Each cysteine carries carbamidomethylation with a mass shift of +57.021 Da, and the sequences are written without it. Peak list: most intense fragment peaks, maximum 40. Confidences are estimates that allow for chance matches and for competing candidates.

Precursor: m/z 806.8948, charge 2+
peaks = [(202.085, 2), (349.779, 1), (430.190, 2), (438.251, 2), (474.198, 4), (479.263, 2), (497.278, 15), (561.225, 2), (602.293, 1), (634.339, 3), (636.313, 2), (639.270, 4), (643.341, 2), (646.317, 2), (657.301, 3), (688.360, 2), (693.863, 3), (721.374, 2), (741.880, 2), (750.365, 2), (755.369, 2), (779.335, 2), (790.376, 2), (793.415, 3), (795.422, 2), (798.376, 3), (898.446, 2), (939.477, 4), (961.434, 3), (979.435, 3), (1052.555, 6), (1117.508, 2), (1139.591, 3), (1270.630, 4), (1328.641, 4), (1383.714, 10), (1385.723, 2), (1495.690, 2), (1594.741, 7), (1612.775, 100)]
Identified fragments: {"497.278": "y4", "634.339": "y5 +H", "721.374": "y6 +S", "939.477": "y8 +FA", "1052.555": "y9 +I", "1139.591": "y10 +S", "1270.630": "y11 +M", "1383.714": "y12 +I", "474.198": "b4", "561.225": "b5 +S", "961.434": "b9-H2O", "202.085": "a2", "798.376": "precursor-NH3(2+)", "1612.775": "precursor"}
Peptide: NDIMSIFASHPPQR (prob. 99%)
PTMs: none; Molecular formula: C70H109N21O21S; Monoisotopic mass: 1611.7828 Da; Matched intensity: 72%; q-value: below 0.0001; From protein: K Homology domain-containing protein (PDIGIT_LOCUS5230, A0A9W4XKT4); Position in protein: 544-557; Measured neutral mass: 1611.775 Da; Stretches of unproven order: N1-D2, F7-A8, P11-R14

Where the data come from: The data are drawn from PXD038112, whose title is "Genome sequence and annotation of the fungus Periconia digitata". Sample: Periconia digitata. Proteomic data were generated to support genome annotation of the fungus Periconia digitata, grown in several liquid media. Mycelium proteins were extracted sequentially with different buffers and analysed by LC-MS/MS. The sample: strain: Y3 (CNCM I-4278); material: mycelium. Digestion enzyme: trypsin. The mass spectrometer was timsTOF Pro.